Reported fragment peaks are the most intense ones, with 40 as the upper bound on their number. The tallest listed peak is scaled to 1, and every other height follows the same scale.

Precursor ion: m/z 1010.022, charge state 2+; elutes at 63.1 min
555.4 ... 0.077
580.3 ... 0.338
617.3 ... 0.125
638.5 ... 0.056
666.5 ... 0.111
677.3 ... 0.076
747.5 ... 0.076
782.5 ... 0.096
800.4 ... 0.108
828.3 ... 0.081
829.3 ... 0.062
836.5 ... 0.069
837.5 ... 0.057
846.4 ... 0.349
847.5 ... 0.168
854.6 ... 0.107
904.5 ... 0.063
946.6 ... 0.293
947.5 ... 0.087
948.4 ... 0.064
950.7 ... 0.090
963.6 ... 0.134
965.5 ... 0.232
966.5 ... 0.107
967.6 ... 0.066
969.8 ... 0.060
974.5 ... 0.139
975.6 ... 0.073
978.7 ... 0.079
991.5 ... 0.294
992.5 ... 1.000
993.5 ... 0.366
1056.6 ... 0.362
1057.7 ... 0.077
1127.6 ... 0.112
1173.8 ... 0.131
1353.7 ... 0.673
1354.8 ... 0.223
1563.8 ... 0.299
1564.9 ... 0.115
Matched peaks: 846.4: y7, 1056.6: y9 +PL, 1127.6: y10 +A, 1353.7: y12 +PE, 677.3: y12^2, 1563.8: y14 +PL, 782.5: y14^2, 666.5: b6, 963.6: b9 +PEA, 1173.8: b11 +PL, 555.4: y10-H2O^2, 946.6: b9-NH3, 638.5: a6, 847.5: y7+i, 947.5: b9-NH3+i, 1057.7: y9+i, 1354.8: y12+i, 1564.9: y14+i
Likeliest peptide: VVEQPLPEAPLPESQTER
Estimated probability: 90%
Lower-ranked matches: none in contention
PTMs: none; Cleavages seen: 5 of 17; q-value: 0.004; Organism: Myxococcus xanthus; Order not fixed by the main ion series: V1-Q4, P5-L6, P7-E8, P10-L11, P12-R18

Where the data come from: The sample under study is from Myxococcus xanthus DK 1622. Recorded for this sample: strain: DK1622; material: colony cells from interaction zone; medium: CTT agar (1.5%); pairing: wild type with wild type (non-boundary); genotype: wild type. Proteins were cut into peptides with trypsin. MS2 spectra: CID, acquired on LTQ Orbitrap Velos. Fragment tolerance: 0.5 m/z.